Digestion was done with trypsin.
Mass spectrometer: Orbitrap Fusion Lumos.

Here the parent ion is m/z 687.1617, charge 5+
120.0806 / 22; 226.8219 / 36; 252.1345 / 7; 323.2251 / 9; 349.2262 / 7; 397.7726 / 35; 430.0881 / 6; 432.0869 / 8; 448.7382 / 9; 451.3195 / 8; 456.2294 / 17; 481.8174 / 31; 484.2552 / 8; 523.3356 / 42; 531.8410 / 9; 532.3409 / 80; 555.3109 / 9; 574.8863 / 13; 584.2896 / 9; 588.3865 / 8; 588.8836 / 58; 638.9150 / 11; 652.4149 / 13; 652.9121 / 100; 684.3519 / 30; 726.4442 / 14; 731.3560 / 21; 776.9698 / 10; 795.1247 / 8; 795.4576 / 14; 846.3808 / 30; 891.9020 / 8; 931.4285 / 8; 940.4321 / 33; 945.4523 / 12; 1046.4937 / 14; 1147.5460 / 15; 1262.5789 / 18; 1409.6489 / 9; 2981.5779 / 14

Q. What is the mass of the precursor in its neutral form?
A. 3430.772 Da, found by subtracting 1.00728 from the m/z and multiplying the difference by 5.

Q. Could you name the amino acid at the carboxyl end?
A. Arginine, written R.

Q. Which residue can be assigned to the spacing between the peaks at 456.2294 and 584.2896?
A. The distance between the peaks is 128.0602, which fits the residue mass of glutamine (Q), 128.0586.

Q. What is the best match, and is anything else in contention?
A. (tmtpro)-GK(tmtpro)PATLQFTPTANSFDTTVDFQGSHR
How sure: 0.99
Next best: none close

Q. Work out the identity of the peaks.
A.
mz,ion
120.08,F immonium
397.77,b2++
456.23,y4
481.82,b4++
523.34,b5-H2O++
532.34,b5++
584.29,y5
588.88,b6++
652.91,b7++
726.44,b8++
731.36,y6
776.97,b9++
846.38,y7
891.90,y16++
931.43,y17-H2O++
940.43,y17++
945.45,y8
1046.49,y9
1147.55,y10
1262.58,y11
1409.65,y12

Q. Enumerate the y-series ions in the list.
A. y4, y5, y6, y7, y8, y9, y10, y11, y12, y16 and y17.

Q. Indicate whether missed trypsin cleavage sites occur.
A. Count: 0.

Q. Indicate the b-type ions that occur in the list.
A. b2, b4, b5, b6, b7, b8 and b9.